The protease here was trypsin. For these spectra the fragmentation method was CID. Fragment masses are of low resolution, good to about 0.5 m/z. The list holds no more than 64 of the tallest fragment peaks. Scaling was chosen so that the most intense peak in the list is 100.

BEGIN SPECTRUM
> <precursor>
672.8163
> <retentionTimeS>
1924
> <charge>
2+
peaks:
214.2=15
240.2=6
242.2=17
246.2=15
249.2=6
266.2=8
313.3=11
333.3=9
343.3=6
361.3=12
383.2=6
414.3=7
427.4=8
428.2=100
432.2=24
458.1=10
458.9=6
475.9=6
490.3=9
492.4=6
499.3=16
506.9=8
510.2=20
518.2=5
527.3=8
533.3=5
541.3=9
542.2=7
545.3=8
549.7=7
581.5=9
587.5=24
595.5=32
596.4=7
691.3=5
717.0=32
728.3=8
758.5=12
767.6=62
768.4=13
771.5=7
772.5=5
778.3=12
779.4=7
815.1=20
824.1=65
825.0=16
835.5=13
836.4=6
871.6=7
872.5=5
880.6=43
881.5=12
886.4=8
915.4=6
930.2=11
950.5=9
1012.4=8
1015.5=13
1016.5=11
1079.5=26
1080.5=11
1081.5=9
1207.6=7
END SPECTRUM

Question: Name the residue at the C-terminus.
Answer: K (lysine).

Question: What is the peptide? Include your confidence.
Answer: HQEDM(+15.99)QNLSVK
Conf.: very high, 99%

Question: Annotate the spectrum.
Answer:
246.2	y2
333.3	y3
835.5	y7
950.5	y8
475.9	y8 2+
1079.5	y9
1207.6	y10
266.2	b2
510.2	b4
1012.4	b8
428.2	y4-H2O
595.5	y10-H2O 2+
249.2	b2-NH3
492.4	b4-H2O
836.4	y7 M+1
1080.5	y9 M+1